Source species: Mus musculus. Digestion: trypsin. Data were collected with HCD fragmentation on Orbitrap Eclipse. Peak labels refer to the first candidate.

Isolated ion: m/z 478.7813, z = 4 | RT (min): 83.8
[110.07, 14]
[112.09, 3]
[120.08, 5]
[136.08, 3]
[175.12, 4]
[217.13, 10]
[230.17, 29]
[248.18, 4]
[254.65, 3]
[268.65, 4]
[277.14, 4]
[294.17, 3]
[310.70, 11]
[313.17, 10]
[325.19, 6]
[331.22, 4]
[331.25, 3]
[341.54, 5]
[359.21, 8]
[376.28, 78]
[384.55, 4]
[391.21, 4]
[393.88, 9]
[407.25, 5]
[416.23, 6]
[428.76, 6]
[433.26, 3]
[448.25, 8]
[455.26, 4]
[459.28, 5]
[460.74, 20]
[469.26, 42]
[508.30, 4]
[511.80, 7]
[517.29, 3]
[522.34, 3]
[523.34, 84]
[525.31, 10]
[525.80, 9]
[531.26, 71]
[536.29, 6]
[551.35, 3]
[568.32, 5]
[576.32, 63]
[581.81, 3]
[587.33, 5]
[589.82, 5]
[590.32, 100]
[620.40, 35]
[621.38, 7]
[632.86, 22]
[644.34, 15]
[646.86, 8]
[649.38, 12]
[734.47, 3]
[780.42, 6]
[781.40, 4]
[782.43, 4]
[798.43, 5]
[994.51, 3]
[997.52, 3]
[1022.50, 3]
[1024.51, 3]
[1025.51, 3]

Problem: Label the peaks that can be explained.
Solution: H immonium at 110.07 | R-NH3 immonium at 112.09 | F immonium at 120.08 | tag ion at 230.17 | int(HR) at 294.17 | y3²⁺ at 310.70 | b6³⁺ at 313.17 | a1 at 331.22 | b1 at 359.21 | y1 at 376.28 | b5²⁺ at 391.21 | b8³⁺ at 393.88 | int(LHR) at 407.25 | b2 at 416.23 | b6-NH3²⁺ at 460.74 | b6²⁺ at 469.26 | b7-NH3²⁺ at 517.29 | y2 at 523.34 | b7²⁺ at 525.80 | b3 at 531.26 | int(HRIE) at 536.29 | b8-NH3²⁺ at 581.81 | b8²⁺ at 590.32 | y3 at 620.40 | b4 at 644.34 | b9²⁺ at 646.86 | b5 at 781.40

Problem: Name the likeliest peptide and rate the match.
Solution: (+229.16)-EGDLHRIEIPFK(+229.16), 0.99

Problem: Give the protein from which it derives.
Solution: Histone-arginine methyltransferase CARM1 (Carm1, Q9WVG6), residues 365 to 376.

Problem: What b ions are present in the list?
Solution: b1, b2, b3, b4, b5, b6, b7, b8 and b9.

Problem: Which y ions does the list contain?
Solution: y1, y2 and y3.